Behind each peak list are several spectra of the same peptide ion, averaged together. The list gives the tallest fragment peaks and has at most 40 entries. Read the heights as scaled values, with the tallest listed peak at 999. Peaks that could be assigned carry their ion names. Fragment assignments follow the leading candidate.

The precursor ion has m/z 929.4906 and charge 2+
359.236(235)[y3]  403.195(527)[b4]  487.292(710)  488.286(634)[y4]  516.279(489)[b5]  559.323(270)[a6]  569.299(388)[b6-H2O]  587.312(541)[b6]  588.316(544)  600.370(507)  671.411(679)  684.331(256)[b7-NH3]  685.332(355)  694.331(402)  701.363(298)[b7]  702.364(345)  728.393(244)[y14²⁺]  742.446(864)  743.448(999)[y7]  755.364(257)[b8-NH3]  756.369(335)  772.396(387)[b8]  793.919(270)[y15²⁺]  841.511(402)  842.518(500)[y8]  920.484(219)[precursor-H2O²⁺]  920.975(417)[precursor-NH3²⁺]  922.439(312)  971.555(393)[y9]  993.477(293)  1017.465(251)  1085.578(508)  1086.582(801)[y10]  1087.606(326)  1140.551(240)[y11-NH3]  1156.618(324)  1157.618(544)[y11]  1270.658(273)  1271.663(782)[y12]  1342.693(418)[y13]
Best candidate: GTLMLANADEVAAIQ[Deamidated]ALR (low, 55%); GTLMLAN[Deamidated]ADEVAAIQALR (low, 40%)
The fragments leave the site open.

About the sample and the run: The sample material stems from Zea mays. Note that fragmentation was by CID.